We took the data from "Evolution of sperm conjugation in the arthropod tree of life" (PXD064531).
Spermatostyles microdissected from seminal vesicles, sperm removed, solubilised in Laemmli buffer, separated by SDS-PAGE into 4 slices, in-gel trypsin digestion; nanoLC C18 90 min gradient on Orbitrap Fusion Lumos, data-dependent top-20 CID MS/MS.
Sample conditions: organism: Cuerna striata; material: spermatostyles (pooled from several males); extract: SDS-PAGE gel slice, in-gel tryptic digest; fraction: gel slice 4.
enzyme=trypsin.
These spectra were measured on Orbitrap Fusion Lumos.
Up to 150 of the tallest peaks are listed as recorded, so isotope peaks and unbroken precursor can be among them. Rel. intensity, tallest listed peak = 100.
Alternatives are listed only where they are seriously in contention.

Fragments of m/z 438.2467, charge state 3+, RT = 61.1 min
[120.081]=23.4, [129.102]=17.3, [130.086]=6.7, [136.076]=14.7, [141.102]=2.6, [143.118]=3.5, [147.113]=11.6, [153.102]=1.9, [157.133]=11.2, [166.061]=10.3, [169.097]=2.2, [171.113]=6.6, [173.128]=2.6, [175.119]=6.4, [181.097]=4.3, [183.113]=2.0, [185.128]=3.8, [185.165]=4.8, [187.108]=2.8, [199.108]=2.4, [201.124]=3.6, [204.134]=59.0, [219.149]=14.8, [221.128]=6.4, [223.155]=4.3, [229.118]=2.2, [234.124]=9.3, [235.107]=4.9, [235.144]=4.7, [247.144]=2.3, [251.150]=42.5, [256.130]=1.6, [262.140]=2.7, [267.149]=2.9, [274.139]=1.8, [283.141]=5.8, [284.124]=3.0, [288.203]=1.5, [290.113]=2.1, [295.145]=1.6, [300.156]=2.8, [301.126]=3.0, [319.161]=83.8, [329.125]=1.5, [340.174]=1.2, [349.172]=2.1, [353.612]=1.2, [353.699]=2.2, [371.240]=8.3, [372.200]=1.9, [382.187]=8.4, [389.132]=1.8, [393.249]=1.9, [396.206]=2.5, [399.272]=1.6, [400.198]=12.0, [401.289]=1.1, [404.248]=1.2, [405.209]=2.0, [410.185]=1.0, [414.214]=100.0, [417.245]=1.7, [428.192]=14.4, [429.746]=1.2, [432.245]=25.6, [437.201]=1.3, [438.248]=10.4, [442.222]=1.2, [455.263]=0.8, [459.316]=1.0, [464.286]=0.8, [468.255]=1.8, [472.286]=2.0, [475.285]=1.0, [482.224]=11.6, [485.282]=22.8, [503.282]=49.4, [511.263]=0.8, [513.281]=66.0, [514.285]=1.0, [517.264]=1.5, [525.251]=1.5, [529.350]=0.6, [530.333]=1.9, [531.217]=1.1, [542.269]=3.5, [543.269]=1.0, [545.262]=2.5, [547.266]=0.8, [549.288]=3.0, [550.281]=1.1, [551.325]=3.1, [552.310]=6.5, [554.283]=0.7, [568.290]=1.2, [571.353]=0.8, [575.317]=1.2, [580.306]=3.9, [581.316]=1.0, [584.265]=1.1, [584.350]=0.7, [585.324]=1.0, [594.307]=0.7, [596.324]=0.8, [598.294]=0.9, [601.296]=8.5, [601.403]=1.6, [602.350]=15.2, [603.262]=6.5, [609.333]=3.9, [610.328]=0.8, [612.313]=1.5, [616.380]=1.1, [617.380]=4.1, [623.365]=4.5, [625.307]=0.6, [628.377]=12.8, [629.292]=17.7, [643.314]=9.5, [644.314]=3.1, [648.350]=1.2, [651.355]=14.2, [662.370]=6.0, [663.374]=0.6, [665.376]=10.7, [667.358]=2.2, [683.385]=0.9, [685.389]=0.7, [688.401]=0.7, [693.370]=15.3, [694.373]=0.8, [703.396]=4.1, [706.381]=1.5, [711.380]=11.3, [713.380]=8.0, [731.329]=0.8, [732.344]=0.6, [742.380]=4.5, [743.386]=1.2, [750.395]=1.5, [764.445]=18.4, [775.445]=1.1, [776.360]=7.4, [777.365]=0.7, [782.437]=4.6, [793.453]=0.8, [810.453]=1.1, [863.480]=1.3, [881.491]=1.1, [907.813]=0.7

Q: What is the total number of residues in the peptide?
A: Residue count: 12.

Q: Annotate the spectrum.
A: 147.113 (y1); 204.134 (y2); 319.161 (y3); 432.245 (y4); 503.282 (y5); 602.350 (y6); 703.396 (y7); 251.150 (b2); 414.214 (b3); 513.281 (b4); 711.380 (b6); 810.453 (b7); 881.491 (b8); 129.102 (y1-18); 130.086 (y1-17); 187.108 (y2-17); 585.324 (y6-17); 685.389 (y7-18); 782.437 (y8-18); 396.206 (b3-18); 693.370 (b6-18); 863.480 (b8-18); 223.155 (a2); 683.385 (a6); 438.248 (precursor^3); 143.118 (int. VA-28); 157.133 (int. AI-28); 171.113 (int. VA); 173.128 (int. TV-28); 181.097 (int. PT-18); 183.113 (int. TV-18); 185.128 (int. AI); 199.108 (int. PT); 201.124 (int. TV); 229.118 (int. IN(deam)); 300.156 (int. AIN(deam)); 400.198 (int. HYV); 136.076 (imm. Y); 514.285 (b4 iso1); 694.373 (b6-18 iso1)

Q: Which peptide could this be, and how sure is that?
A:
- IHYVPTVAIN(deam)GK (0.99)